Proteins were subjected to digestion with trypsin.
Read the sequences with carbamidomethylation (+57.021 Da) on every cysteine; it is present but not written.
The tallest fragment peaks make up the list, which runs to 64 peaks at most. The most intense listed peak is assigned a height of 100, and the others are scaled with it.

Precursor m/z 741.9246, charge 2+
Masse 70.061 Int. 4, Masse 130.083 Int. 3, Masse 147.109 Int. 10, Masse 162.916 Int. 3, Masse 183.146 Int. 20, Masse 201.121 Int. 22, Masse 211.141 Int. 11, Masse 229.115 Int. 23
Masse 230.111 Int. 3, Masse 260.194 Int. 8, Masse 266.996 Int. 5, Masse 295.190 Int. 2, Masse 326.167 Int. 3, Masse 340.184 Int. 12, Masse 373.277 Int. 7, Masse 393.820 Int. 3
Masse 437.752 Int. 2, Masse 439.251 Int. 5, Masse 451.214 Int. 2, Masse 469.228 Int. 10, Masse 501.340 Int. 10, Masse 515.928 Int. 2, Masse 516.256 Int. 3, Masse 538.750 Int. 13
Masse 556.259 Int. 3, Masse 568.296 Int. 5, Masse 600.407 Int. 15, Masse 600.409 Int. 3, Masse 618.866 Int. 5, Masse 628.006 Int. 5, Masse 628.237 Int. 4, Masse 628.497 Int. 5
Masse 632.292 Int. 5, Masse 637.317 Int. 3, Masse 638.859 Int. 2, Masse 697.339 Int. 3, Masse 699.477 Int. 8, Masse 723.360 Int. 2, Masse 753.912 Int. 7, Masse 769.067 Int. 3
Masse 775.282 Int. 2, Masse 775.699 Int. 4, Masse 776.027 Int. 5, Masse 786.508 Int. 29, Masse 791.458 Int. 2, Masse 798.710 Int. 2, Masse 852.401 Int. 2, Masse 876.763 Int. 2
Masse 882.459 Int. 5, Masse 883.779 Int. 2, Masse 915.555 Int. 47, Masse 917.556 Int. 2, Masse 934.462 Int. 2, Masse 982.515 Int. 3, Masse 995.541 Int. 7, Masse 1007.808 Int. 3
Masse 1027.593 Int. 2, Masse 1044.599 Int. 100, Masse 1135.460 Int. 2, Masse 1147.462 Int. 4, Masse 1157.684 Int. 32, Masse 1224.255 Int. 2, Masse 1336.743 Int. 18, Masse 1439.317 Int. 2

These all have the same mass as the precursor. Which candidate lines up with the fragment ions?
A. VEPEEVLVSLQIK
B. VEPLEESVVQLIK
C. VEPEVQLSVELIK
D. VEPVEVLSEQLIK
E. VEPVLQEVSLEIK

Option B, VEPLEESVVQLIK. Matched b and y ions per candidate: 7 for A, 16 for B, 7 for C, 8 for D and 5 for E.

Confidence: 99%
Fragment assignments: 201.121 = a2; 229.115 = b2; 260.194 = y2; 326.167 = b3; 340.184 = EPL internal; 373.277 = y3; 439.251 = b4; 469.228 = EPLE internal; 501.340 = y4; 556.259 = PLEES internal; 568.296 = b5; 600.407 = y5; 618.866 = y11-H2O++; 697.339 = b6; 699.477 = y6; 786.508 = y7; 915.555 = y8; 982.515 = b9; 1044.599 = y9; 1157.684 = y10; 1336.743 = b12